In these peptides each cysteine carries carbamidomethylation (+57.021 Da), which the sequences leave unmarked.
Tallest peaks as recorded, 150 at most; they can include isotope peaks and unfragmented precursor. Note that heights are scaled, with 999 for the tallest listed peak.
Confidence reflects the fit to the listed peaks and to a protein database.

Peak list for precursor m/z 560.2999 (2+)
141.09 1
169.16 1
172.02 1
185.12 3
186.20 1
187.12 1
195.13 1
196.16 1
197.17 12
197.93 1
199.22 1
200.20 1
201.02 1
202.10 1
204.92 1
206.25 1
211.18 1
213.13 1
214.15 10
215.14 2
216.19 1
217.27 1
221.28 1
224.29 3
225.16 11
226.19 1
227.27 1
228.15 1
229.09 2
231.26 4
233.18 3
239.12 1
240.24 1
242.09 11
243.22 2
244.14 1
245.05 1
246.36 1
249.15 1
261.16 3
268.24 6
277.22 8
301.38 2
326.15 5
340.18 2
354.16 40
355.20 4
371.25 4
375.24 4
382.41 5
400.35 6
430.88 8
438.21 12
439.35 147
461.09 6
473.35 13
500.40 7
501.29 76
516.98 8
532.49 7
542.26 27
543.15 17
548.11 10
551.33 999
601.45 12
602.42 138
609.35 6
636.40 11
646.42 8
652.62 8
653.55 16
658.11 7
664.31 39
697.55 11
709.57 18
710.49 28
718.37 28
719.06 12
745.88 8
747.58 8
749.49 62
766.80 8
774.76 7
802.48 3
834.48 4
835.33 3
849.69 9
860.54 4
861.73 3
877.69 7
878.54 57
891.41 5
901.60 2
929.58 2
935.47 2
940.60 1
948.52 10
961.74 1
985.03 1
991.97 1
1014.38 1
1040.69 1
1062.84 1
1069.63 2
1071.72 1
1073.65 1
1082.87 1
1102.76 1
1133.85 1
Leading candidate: QIEFYGNLK(+8.01) (firm)
Formula: C46[13C]6H78N10[15N]2O15
Monoisotopic mass: 1118.5852 Da
Matched intensity: 77%
Backbone bonds with an ion: 4 of 8
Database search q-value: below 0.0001
Assigned peaks: 439.35 is y4, 602.42 is y5, 749.49 is y6, 878.54 is y7, 354.16 is b3-NH3, 501.29 is b4-NH3, 664.31 is b5-NH3, 710.49 is a6, 551.33 is parent-H2O++, 355.20 is b3-NH3 13C

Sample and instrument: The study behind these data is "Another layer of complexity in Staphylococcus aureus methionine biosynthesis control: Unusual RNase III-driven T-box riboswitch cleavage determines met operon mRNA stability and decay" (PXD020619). The specimen is from Staphylococcus aureus subsp. aureus str. Newman. Sample details: strain: Newman; material: cells; medium: chemically defined medium without methionine; treatment: methionine addition after methionine deprivation; dose: 10 mM methionine. Peptides were produced with trypsin as the protease. Fragment m/z values are accurate only to about 0.5.